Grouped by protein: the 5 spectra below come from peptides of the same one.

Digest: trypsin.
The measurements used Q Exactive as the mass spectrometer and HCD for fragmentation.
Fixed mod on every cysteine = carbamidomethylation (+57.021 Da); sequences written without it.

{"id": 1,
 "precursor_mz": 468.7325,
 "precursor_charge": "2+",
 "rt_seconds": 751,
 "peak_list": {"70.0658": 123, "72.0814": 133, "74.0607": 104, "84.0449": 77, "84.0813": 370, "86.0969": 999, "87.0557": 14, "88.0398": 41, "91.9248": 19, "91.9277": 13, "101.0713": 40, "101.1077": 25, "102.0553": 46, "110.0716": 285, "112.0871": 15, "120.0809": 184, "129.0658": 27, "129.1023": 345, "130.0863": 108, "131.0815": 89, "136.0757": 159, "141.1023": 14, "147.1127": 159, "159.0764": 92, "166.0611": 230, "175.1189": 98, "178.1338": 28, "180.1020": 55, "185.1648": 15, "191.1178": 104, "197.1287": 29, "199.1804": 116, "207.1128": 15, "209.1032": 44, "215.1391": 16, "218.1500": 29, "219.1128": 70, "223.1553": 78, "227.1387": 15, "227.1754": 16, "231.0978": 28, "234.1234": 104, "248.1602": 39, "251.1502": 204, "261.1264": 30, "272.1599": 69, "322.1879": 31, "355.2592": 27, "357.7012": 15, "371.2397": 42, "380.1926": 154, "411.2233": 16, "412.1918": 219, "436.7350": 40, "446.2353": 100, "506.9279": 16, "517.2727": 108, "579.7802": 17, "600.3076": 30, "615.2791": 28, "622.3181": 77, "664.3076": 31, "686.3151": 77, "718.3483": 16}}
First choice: IHAGM[Oxidation]YTK (confidence 98%)
Assigned peaks: y1 147.1127; y2 248.1602; y3 411.2233; y5 615.2791; y6 686.3151; y7 2+ 412.1918; b2 251.1502; b3 322.1879; y1-H2O 129.1023; y1-NH3 130.0863; y6-CH4SO 622.3181; y7-CH4SO 2+ 380.1926; a2 223.1553; precursor-CH4SO 2+ 436.7350; internal AG-CO 101.0713; internal AG 129.0658; internal HA 209.1032; imm T 74.0607; imm K-NH3 84.0813; imm L/I 86.0969; imm K 101.1077; imm H 110.0716; imm Y 136.0757

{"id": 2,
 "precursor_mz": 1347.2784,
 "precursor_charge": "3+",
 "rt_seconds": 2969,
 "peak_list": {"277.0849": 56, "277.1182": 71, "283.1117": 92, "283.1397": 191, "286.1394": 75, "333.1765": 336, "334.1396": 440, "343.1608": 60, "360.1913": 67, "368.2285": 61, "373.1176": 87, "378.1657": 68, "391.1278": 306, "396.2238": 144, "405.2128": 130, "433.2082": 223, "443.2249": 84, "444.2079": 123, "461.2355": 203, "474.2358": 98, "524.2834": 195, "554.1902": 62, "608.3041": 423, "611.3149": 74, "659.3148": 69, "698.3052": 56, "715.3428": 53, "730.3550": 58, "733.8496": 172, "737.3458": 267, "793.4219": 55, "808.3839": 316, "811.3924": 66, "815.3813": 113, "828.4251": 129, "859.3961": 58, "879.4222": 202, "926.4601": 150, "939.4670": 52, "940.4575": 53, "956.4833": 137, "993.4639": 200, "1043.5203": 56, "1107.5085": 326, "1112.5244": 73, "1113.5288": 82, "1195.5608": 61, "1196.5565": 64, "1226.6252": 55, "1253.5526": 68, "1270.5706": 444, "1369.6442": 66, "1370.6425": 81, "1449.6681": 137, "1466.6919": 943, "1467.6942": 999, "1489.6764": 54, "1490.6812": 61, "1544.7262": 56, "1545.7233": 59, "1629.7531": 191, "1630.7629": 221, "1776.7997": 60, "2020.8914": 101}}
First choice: FGEVPANLQSSIDGETFEVNEM[Oxidation]YPVYNNAAEFQGEK (confidence 99%)
Assigned peaks: y3 333.1765; y4 461.2355; y5 608.3041; y6 737.3458; y7 808.3839; y8 879.4222; y9 993.4639; y10 1107.5085; y11 1270.5706; y12 1369.6442; y13 1466.6919; y13 2+ 733.8496; y14 1629.7531; y14 2+ 815.3813; y15 1776.7997; b3 334.1396; b4 433.2082; b7 715.3428; b8 828.4251; b9 956.4833; b10 1043.5203; b15 1544.7262; y4-H2O 443.2249; y4-NH3 444.2079; y11-NH3 1253.5526; y13-NH3 1449.6681; b8-NH3 811.3924; b11-NH3 1113.5288; a4 405.2128; internal EM[Oxidation] 277.0849; internal FE 277.1182; internal PAN 283.1397; internal GEV 286.1394; internal EVN 343.1608; internal YPV 360.1913; internal NEM[Oxidation]-H2O 373.1176; internal ETF 378.1657; internal NEM[Oxidation] 391.1278; internal PANL 396.2238; internal PVYN 474.2358; internal PANLQ 524.2834; internal NEM[Oxidation]Y 554.1902; internal PANLQS 611.3149; internal PVYNNA 659.3148; y12 13C 1370.6425; y13 13C 1467.6942; b15 13C 1545.7233; y14 13C 1630.7629

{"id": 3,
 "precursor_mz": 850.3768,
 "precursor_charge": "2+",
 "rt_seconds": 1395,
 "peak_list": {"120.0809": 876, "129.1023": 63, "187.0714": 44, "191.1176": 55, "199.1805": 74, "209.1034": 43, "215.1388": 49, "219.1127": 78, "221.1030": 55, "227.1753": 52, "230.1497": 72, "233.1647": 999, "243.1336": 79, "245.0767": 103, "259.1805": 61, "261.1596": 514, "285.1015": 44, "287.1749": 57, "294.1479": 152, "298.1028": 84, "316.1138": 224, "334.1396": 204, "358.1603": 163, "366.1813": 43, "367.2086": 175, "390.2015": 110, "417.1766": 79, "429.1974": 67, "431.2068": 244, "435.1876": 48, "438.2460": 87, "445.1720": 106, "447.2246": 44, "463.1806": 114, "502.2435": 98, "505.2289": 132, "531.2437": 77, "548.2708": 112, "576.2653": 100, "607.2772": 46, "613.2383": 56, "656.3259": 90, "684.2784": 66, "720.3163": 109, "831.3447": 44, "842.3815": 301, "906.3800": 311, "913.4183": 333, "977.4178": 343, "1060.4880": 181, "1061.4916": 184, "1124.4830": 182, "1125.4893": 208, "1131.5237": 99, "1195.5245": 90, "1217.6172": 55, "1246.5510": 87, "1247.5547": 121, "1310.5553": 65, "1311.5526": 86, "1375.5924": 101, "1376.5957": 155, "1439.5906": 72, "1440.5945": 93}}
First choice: FLEDAFAGESMAHM[Oxidation]K (confidence 99%)
Assigned peaks: y2 294.1479; y3 431.2068; y4 502.2435; y6 720.3163; y8 906.3800; y9 977.4178; y10 1124.4830; y11 1195.5245; y12 1310.5553; y13 1439.5906; b2 261.1596; b3 390.2015; b4 505.2289; b5 576.2653; y1-H2O 129.1023; y2-CH4SO 230.1497; y3-CH4SO 367.2086; y4-CH4SO 438.2460; y7-H2O 831.3447; y8-CH4SO 842.3815; y9-CH4SO 913.4183; y10-CH4SO 1060.4880; y11-CH4SO 1131.5237; y12-CH4SO 1246.5510; y13-CH4SO 1375.5924; a2 233.1647; a5 548.2708; internal DA 187.0714; internal AF-CO 191.1176; internal AH 209.1034; internal LE-CO 215.1388; internal AF 219.1127; internal LE 243.1336; internal ED 245.0767; internal HM[Oxidation] 285.1015; internal EDA-H2O 298.1028; internal EDA 316.1138; internal DAF 334.1396; internal LED 358.1603; internal LEDA 429.1974; internal EDAF 463.1806; imm F 120.0809; y10-CH4SO 13C 1061.4916; y10 13C 1125.4893; y12-CH4SO 13C 1247.5547; y12 13C 1311.5526; y13-CH4SO 13C 1376.5957; y13 13C 1440.5945

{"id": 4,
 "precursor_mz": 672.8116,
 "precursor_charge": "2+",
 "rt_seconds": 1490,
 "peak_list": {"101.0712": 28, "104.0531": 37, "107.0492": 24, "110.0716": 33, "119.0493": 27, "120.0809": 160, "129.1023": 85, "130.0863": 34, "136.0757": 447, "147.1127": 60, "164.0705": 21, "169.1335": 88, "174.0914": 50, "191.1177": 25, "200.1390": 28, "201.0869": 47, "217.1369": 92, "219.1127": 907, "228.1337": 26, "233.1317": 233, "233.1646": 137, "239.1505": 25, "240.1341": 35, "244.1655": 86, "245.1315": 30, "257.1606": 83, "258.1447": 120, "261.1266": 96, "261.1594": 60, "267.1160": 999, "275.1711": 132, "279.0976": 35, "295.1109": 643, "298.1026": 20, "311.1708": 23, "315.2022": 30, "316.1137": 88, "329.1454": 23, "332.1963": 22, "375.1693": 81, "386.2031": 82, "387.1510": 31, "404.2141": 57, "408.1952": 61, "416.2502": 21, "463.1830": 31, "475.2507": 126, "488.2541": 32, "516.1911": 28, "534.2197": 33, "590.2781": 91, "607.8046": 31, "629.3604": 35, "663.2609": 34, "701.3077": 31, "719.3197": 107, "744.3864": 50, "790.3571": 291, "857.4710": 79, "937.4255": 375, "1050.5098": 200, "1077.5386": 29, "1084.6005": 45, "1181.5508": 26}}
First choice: YMIFAEDAEQK (confidence 99%)
Assigned peaks: y1 147.1127; y2 275.1711; y3 404.2141; y4 475.2507; y5 590.2781; y6 719.3197; y7 790.3571; y8 937.4255; y9 1050.5098; y10 1181.5508; b2 295.1109; b3 408.1952; y1-H2O 129.1023; y1-NH3 130.0863; y2-H2O 257.1606; y2-NH3 258.1447; y3-H2O 386.2031; y6-H2O 701.3077; a2 267.1160; internal FA-CO 191.1177; internal AE 201.0869; internal MI-CO 217.1369; internal FA 219.1127; internal IF-CO 233.1646; internal MI 245.1315; internal IF 261.1594; internal AED-H2O 298.1026; internal AED 316.1137; internal AEQ 329.1454; internal IFA 332.1963; internal AEDA 387.1510; internal FAED 463.1830; imm Q 101.0712; imm M 104.0531; imm F 120.0809; imm Y 136.0757
Probable second peptide in the scan: M[Oxidation]INIIDGGVTAPK (2+, m/z 672.86): y2 244.1655; b2 261.1266; y3 315.2022; b3 375.1693; y4 416.2502; b4 488.2541; y7 629.3604; y8 744.3864; y9 857.4710; y11 1084.6005

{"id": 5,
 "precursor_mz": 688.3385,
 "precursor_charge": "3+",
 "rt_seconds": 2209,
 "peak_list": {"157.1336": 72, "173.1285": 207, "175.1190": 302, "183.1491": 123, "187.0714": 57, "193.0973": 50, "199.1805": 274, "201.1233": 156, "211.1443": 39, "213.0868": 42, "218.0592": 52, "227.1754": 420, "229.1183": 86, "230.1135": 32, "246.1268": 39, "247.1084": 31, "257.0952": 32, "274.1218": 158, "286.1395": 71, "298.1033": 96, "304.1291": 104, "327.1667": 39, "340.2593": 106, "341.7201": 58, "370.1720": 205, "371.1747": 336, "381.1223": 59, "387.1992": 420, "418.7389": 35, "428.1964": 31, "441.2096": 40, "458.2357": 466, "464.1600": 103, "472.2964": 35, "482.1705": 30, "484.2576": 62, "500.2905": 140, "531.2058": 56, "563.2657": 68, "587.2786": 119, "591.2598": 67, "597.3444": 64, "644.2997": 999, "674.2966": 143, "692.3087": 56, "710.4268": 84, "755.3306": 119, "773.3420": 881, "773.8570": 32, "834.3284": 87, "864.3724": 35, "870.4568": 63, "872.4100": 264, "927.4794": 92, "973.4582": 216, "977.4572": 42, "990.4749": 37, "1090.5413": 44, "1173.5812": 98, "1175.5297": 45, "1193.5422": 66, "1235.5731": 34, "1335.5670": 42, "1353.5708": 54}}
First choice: ILICPICGYTVEGEAPDR (confidence 99%)
Assigned peaks: y1 175.1190; y3 387.1992; y4 458.2357; y5 587.2786; y6 644.2997; y7 773.3420; y8 872.4100; y9 973.4582; y11 1193.5422; y12 1353.5708; b2 227.1754; b3 340.2593; b4 500.2905; b5 597.3444; b6 710.4268; b7 870.4568; b8 927.4794; b9 1090.5413; y3-NH3 370.1720; y4-NH3 441.2096; y7-H2O 755.3306; y8-NH3 2+ 428.1964; y11-H2O 1175.5297; y12-H2O 1335.5670; b10-H2O 1173.5812; a2 199.1805; a4 472.2964; internal TV-CO 173.1285; internal PI-CO 183.1491; internal EG 187.0714; internal TV 201.1233; internal PI 211.1443; internal PD 213.0868; internal CG 218.0592; internal VE 229.1183; internal IC-CO 246.1268; internal IC 274.1218; internal VEG 286.1395; internal ICP 371.1747; internal CGY 381.1223; internal CGYT 482.1705; internal LICP 484.2576; internal CPIC 531.2058; internal PICGY 591.2598; internal PICGYT 692.3087

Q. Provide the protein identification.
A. Chain A, Rubrerythrin From Pyrococcus Furiosus (COPRO5265_0476, B5Y7T8, Coprothermobacter proteolyticus).

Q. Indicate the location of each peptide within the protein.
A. FLEDAFAGESMAHMK (8-22), YMIFAEDAEQK (23-33), FGEVPANLQSSIDGETFEVNEMYPVYNNAAEFQGEK (63-98), IHAGMYTK (113-120), ILICPICGYTVEGEAPDR (136-153).

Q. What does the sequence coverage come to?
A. 52%, that is 88 of 169 residues.